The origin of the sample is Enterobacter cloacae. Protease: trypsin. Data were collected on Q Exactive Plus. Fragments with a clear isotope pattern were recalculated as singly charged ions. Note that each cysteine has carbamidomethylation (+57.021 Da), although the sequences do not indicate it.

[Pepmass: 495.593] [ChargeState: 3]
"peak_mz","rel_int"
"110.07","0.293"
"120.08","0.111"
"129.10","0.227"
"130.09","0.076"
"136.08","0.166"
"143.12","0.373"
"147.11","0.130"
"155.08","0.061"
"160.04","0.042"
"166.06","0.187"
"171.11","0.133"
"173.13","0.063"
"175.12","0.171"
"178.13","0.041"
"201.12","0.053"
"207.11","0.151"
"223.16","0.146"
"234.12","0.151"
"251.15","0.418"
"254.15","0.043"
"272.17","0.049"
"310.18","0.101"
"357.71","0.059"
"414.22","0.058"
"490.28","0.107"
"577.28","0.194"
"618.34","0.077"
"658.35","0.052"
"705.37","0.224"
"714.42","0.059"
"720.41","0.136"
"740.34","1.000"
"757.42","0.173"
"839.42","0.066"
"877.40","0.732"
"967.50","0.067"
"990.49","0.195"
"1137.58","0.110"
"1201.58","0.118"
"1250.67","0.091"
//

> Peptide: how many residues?
13 amino acid residues.

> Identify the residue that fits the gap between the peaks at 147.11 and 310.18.
Spacing 163.07 -> tyrosine (Y), residue mass 163.06.

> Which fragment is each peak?
y1 (147.11), y2 (310.18), y7 (839.42), y10 (1201.58), b2 (171.11), y1-H2O (129.10), y1-NH3 (130.09), y10-CH4SO (1137.58), y11-CH4SO (1250.67), a2 (143.12), imm. Y (136.08)

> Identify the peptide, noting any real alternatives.
AVISM[+15.9949]KDVDSIYK
Probability correct: 98%

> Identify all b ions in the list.
b2.

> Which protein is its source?
CTP synthase (pyrG, A0A155Z004), residues 234 to 246 (other genes whose proteins hold it: 1).

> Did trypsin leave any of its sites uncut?
1, namely after K6.

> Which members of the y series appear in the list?
y1, y2, y7 and y10.